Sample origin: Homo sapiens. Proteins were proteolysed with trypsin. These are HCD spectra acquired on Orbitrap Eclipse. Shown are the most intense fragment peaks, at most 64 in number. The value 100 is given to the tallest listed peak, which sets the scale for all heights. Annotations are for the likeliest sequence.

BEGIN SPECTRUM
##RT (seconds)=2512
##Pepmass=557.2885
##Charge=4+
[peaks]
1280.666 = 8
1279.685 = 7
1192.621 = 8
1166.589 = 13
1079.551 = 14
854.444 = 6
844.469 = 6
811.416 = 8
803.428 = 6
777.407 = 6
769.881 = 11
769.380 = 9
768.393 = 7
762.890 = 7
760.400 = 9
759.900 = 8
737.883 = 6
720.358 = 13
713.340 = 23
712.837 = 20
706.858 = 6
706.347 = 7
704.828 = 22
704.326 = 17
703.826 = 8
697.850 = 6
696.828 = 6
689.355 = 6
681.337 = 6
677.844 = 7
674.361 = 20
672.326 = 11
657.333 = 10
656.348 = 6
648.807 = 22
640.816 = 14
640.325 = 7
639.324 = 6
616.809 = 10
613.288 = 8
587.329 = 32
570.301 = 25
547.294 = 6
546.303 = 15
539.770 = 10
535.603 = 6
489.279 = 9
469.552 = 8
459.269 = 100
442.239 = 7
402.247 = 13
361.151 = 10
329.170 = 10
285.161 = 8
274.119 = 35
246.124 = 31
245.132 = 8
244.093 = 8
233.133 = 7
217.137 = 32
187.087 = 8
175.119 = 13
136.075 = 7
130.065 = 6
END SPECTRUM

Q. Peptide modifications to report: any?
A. No modification to report.

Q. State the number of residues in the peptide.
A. Its length is 19 residues.

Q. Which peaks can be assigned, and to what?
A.
y1	175.119
y3	402.247
y4	459.269
y5	587.329
y6	674.361
y8	844.469
b2	274.119
b3	361.151
b12++	720.358
y4-NH3	442.239
y5-NH3	570.301
y6-H2O	656.348
y6-NH3	657.333
y6-NH3++	329.170
b7-H2O	811.416
b13-NH3++	768.393
a2	246.124
imm. Y	136.075

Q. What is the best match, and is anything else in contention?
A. SWSPKDKYNYIGLSQGNLR
Confidence in the match: 99%